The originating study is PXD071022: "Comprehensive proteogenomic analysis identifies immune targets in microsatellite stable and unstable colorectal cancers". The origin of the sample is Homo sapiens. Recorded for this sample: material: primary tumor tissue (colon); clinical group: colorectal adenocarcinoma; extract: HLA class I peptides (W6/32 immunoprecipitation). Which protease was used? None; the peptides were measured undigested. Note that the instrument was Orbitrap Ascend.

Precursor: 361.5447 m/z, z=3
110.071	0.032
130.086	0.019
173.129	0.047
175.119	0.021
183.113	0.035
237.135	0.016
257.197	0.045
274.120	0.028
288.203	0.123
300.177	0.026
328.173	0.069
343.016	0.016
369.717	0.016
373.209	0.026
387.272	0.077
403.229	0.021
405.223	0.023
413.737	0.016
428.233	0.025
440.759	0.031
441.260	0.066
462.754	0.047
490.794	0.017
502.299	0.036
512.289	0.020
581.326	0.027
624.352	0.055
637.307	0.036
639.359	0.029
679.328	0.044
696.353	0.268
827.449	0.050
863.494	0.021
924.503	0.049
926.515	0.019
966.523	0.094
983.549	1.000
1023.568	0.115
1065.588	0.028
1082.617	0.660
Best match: RGNPRDLRV
Confidence: confident
Mods: none
Mass error: +1.7 ppm
Intensity explained: 37%
Backbone bonds with an ion: 5 of 8
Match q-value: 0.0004
Measured neutral mass: 1081.612 Da
Fragment ions: 387.272 -> y3 | 502.299 -> y4 | 926.515 -> y8 | 328.173 -> b3 | 581.326 -> b5 | 696.353 -> b6 | 405.223 -> b7²⁺ | 369.717 -> y6-NH3²⁺ | 679.328 -> b6-NH3 | 300.177 -> a3 | 1082.617 -> p